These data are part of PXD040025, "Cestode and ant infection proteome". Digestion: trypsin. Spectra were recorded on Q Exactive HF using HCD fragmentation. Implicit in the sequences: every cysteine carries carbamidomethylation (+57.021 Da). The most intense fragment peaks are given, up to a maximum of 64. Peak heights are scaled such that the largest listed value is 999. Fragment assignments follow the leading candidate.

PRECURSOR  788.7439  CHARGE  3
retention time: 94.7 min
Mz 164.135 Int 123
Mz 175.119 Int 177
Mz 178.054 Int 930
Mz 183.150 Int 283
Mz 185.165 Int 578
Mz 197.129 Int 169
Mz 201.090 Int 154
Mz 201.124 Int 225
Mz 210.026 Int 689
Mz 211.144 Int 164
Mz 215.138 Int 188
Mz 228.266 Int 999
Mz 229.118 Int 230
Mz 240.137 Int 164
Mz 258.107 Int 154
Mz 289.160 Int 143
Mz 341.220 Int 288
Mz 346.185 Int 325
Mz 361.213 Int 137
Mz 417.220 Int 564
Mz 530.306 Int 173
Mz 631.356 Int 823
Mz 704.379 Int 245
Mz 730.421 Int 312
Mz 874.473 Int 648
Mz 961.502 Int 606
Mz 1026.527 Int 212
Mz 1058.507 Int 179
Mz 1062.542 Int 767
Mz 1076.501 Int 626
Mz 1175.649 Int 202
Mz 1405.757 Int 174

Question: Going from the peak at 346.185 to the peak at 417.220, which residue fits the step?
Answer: Measured gap 71.035 versus residue mass 71.037: a match to alanine (A).

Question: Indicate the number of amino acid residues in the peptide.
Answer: 22 residues long.

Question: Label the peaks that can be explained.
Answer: 175.119 -> y1, 185.165 -> a2, 197.129 -> int. LT-H2O, 201.124 -> int. VT, 215.138 -> int. LT, 229.118 -> int. DI, 258.107 -> int. EQ, 289.160 -> y2, 341.220 -> b3, 346.185 -> y3, 417.220 -> y4, 530.306 -> y5, 631.356 -> y6, 730.421 -> y7, 874.473 -> y9, 961.502 -> y10, 1062.542 -> y11, 1076.501 -> b9, 1175.649 -> y12

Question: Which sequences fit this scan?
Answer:
- LVQSFEEQDILTSSGVTLAGNR [secure, 99%]

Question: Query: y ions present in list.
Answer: y1, y2, y3, y4, y5, y6, y7, y9, y10, y11 and y12.

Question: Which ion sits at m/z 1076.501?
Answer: The m/z 1076.501 peak is b9, meaning the first 9 residues (LVQSFEEQD), charge 1+.